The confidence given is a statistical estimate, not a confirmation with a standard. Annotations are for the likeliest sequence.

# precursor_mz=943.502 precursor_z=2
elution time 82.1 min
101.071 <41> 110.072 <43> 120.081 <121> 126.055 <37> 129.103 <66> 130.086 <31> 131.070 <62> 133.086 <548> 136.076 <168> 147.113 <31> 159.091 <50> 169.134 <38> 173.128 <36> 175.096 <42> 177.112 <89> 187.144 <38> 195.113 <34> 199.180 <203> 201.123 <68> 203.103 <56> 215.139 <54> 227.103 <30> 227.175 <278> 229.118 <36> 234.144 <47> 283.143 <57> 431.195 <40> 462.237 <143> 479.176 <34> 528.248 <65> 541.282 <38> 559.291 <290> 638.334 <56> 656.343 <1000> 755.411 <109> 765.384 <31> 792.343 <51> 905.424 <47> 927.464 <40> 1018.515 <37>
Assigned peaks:
147.113	y1
234.144	y2
462.237	y4
559.291	y5
656.343	y6
755.411	y7
227.175	b2
1018.515	b9
129.103	y1-H2O
130.086	y1-NH3
541.282	y5-H2O
638.334	y6-H2O
199.180	a2
187.144	int LT-CO
195.113	int PP
215.139	int LT
479.176	int TDFD
120.081	imm F
Shortlist:
1. LLLTDFDEAIVPPPMSK (0.99)
Calculated mass: 1884.9907 Da
Explained intensity: 61%
Cleavages seen: 8 of 16
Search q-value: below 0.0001
Order taken from the database: L3-A9, P14-M15

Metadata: This sample is of Drosophila melanogaster origin. Digestion of the proteins employed trypsin. Instrument: Q Exactive (fragmentation by HCD).